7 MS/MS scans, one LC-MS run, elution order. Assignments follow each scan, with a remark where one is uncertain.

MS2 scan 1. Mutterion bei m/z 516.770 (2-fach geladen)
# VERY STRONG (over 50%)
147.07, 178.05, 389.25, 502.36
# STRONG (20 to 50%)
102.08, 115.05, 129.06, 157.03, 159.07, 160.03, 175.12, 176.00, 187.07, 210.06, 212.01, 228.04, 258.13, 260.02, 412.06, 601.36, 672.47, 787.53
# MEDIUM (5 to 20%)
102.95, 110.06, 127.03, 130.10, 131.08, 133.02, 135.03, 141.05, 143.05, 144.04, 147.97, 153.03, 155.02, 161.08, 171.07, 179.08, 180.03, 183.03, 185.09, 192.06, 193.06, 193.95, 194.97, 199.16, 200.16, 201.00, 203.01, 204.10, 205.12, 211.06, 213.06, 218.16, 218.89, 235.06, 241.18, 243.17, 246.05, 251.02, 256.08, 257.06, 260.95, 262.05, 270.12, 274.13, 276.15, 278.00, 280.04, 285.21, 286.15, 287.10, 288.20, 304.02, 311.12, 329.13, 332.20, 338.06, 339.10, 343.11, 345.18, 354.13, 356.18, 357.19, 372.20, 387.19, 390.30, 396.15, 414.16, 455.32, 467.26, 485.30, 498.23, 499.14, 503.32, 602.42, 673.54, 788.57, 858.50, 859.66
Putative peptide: SSADAVLGNAK
How sure: 99%
Explained peaks: y5 502.36; y1 or a2 147.07; y4 389.25; y1-18 129.06; b2-18 157.03; y8 787.53; b2 175.12; y6 601.36; b3-18 228.04; y7 672.47; y5 isotope 503.32; y9 858.50; y2 or a3 218.16; y4 isotope 390.30; y8 isotope 788.57; y3 332.20; y2-18 200.16; b4-18 343.11; y4-17 372.20; y7 isotope 673.54; y9 isotope 859.66; y6 isotope 602.42; b3 246.05; b5-18 414.16; y5-17 485.30

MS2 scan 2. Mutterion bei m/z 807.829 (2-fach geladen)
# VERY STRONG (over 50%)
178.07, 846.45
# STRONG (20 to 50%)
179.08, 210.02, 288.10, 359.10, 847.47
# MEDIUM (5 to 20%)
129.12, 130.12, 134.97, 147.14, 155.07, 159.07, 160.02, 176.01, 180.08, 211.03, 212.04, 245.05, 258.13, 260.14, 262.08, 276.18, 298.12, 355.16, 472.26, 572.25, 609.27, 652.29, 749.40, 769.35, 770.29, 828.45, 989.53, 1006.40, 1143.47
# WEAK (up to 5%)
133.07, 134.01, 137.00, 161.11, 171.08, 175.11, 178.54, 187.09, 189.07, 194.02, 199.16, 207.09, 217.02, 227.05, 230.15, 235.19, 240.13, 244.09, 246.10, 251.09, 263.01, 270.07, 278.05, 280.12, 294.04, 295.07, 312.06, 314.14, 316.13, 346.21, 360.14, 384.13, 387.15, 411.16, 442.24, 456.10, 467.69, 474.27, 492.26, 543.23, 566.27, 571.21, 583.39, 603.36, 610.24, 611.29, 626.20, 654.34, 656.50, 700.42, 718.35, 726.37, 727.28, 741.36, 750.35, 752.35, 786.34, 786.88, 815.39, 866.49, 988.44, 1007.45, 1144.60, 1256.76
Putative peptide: (carb)-DEAIHC(cam)PPC(cam)SEEK
How sure: 85%
Explained peaks: y7 846.45; y7 isotope 847.47; b2 288.10; b3 359.10; y6 749.40; b1 159.07; y8 1006.40; b6 769.35; y1-18 129.12; y2-18 258.13; y1 147.14; b5 609.27; b4 472.26; y7-18 828.45; a2 260.14; y9 1143.47; y2 276.18; b6 isotope 770.29; y5 652.29; y8 isotope 1007.45; a6 741.36; y4 492.26; y6 isotope 750.35; b2-18 270.07; b5 isotope 610.24; y9 isotope 1144.60; y4-18 474.27; b3 isotope 360.14; b7 866.49; y8-18 988.44

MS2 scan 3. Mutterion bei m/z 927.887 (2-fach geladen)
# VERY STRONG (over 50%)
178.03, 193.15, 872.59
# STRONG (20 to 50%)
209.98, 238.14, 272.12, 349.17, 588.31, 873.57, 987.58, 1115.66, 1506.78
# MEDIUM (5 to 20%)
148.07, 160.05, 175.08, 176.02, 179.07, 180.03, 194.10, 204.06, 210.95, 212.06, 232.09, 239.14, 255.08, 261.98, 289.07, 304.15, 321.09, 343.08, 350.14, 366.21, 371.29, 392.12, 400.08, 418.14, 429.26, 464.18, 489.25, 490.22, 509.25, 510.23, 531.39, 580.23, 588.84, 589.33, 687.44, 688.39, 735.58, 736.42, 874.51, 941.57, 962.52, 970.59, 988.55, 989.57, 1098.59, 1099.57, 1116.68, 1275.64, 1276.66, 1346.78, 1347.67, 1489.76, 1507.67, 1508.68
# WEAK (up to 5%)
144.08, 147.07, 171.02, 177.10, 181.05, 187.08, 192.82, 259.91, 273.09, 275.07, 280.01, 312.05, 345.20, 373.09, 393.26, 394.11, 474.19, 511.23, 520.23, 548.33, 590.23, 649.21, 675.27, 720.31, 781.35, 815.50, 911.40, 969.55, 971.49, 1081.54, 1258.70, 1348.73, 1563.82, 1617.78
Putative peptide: (cam)-YQC(cam)AC(cam)QDGQVGC(cam)VPR
How sure: 70%
Explained peaks: a1 193.15; y8 872.59; y8 isotope 873.57; y9 987.58; y2 272.12; b2 349.17; y13 1506.78; y10 1115.66; y5 588.31; y11 1275.64; y13 isotope 1507.67; y9 isotope 988.55; y12 1346.78; y6 687.44; b3 509.25; y10-17 1098.59; y11 isotope 1276.66; y4 531.39; y1 175.08; y3 371.29; y10-17 isotope 1099.57; y10 isotope 1116.68; y6 isotope 688.39; y12 isotope 1347.67; y9-17 970.59; y13-17 1489.76; b4 580.23; a2 321.09; b3 isotope 510.23; b2 isotope 350.14; y7 815.50; y11-17 1258.70; y9-18 969.55; y14-17 1617.78; y9-17 isotope 971.49

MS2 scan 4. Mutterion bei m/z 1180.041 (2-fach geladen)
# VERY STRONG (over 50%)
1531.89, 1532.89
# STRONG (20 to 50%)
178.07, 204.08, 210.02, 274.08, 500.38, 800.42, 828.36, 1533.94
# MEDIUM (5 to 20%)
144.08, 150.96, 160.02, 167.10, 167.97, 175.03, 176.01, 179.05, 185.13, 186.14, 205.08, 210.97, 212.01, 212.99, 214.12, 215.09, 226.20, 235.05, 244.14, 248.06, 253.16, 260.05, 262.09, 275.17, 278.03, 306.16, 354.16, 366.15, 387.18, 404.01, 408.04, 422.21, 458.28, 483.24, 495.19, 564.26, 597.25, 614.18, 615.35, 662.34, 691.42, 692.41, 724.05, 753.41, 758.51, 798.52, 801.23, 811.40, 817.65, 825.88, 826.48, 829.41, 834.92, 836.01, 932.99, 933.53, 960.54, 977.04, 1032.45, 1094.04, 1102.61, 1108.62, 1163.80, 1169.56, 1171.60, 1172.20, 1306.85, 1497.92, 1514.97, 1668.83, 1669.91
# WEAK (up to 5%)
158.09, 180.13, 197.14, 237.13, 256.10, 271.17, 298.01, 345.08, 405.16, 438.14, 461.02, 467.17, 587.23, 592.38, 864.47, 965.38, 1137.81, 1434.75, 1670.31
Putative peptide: C(cam)SC(cam)SPVHPQQAFC(cam)NADIVIR
How sure: 99%
Explained peaks: y13 1531.89; y13 isotope 1532.89; y7 800.42; y4 500.38; b7 828.36; y14-18^2+ 825.88; y1 175.03; b7 isotope 829.41; y14^2+ 834.92; b4 495.19; a5 564.26; y7 isotope 801.23; b2 248.06; y3 387.18; b3 408.04; y14 isotope 1669.91; y14 1668.83; y8 960.54; b6 691.42; b5 592.38; y12 1434.75; y1-17 158.09; a4 467.17; y2-17 271.17

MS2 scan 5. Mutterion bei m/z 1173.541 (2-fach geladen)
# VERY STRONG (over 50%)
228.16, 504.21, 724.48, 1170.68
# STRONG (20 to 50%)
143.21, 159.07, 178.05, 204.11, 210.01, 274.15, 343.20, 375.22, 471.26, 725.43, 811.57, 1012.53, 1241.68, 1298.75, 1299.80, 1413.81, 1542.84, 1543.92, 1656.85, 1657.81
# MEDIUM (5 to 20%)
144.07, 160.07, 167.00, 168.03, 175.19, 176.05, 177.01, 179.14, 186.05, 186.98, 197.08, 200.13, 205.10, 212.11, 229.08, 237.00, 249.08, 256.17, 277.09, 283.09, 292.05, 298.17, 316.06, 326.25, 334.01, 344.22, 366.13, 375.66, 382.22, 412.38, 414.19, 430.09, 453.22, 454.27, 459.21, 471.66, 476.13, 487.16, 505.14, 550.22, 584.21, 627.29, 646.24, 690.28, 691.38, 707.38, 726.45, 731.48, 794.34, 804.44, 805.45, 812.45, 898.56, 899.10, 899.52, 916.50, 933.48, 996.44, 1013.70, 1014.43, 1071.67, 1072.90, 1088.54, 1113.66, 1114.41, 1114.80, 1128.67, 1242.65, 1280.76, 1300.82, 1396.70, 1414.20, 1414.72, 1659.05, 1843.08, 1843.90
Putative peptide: (cam)-IGFEWNEDGAGTNSSPGVQPAR
How sure: 70%
Explained peaks: y7 724.48; b2 228.16; y12 1170.68; b4 504.21; y14 1298.75; y3 343.20; a1 143.21; y7 isotope 725.43; b3 375.22; y4 471.26; W immonium 159.07; y14 isotope 1299.80; y8 811.57; y15 1413.81; y17 isotope 1657.81; y16 1542.84; y17 1656.85; y13 1241.68; y10 1012.53; b2-18 210.01; y16 isotope 1543.92; y1 175.19; y11 1113.66; y9 898.56; y18 isotope 1843.90; y3-17 326.25; b6 804.44; y6 627.29; b7 933.48; b4 isotope 505.14; y10 isotope 1013.70; y18 1843.08; y15^2+ or y7-17 707.38; y4-17 454.27; y13 isotope 1242.65; y4-18 453.22; y15-17 1396.70; b7-17 916.50; b5 690.28; b6 isotope 805.45; y8 isotope 812.45; b9-17 or y21^2+ 1088.54; y14-18 1280.76; a2 200.13

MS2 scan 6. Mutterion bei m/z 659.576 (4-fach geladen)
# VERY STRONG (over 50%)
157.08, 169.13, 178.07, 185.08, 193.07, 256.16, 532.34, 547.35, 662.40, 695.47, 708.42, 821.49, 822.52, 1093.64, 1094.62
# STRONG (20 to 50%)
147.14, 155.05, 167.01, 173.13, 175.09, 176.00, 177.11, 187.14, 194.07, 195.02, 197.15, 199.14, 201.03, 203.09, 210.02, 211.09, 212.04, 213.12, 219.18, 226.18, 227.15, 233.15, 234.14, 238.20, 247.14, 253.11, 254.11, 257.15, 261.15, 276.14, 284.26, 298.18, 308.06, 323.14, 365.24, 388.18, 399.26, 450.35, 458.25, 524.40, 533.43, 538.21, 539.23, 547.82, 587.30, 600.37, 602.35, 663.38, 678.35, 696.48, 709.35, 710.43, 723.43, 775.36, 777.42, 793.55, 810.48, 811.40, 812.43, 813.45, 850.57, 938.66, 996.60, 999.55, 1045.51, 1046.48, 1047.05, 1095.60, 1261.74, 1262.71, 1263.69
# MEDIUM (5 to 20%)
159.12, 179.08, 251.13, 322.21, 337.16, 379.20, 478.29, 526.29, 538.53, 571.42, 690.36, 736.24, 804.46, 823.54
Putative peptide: SPVFLYEDHTGKPAPE(cam)DYPLFR
How sure: 80%
Runners-up: SPVFLYEDHTGKPAPED(cam)YPLFR (10%)
Same sequence; the site is what is uncertain.
Explained peaks, taking the likeliest candidate: y5 695.47; y4 532.34; a2 or y1-18 157.08; y8 1093.64; a3 256.16; y8^2+ or b15^3+ 547.35; b2 185.08; y8 isotope 1094.62; y10 1261.74; y1 175.09; y10 isotope 1262.71; y4 isotope 533.43; y6 810.48; y17^2+ 1046.48; y5 isotope 696.48; b3 284.26; y7 996.60; y5-17 678.35; b5-18 526.29; y2 322.21

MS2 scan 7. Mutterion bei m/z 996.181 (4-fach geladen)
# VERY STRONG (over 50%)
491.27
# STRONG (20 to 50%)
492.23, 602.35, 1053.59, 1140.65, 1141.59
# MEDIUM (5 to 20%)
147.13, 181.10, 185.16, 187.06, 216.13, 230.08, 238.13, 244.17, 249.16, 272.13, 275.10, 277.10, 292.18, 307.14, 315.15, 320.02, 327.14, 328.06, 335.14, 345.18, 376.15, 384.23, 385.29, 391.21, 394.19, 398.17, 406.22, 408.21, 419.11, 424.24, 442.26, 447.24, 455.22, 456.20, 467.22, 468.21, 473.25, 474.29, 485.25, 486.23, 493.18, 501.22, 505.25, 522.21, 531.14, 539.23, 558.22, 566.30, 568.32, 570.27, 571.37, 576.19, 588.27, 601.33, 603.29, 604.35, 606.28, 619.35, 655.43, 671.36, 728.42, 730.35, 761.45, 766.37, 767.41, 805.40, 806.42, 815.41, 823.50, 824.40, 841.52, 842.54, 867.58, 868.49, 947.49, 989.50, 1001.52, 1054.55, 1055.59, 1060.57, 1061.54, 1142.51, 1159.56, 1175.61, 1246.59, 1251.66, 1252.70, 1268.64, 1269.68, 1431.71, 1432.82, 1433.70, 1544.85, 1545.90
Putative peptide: no peptide assigned

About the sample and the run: Enzyme: trypsin. The spectra were recorded with HCD fragmentation. Low-resolution MS/MS; allow 0.5 m/z on fragment masses.